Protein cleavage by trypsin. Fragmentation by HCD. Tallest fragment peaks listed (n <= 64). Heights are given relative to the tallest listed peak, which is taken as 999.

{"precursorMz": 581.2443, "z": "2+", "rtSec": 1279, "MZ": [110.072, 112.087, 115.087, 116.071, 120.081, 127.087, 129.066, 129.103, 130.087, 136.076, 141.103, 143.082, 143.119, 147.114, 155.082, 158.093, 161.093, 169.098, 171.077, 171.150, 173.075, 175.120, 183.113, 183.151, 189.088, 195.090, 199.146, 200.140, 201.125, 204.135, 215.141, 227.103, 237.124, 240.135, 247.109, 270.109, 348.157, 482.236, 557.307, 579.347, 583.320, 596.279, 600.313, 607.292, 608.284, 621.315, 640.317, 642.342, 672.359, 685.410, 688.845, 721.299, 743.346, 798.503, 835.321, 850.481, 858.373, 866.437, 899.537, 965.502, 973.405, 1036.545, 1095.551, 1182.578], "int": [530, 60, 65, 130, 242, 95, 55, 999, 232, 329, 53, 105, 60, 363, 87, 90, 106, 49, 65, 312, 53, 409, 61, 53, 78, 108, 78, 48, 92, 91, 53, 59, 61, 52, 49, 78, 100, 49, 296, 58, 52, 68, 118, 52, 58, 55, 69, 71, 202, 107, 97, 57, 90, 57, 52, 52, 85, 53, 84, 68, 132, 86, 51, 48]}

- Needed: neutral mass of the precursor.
  1160.474 Da, i.e. (m/z − 1.00728) × 2.

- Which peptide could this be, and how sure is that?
  STDDFNYGSR (high, 99%)

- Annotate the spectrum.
  * 112.087 = imm. R-NH3
* 120.081 = imm. F
* 136.076 = imm. Y
* 158.093 = y1-NH3
* 161.093 = a2
* 171.077 = b2-H2O
* 175.120 = y1
* 189.088 = b2
* 482.236 = y4
* 596.279 = y5
* 743.346 = y6
* 858.373 = y7
* 973.405 = y8

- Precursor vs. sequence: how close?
  Against the calculated m/z of 581.2440, the error is +0.5 ppm.

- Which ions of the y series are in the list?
  y1, y4, y5, y6, y7 and y8.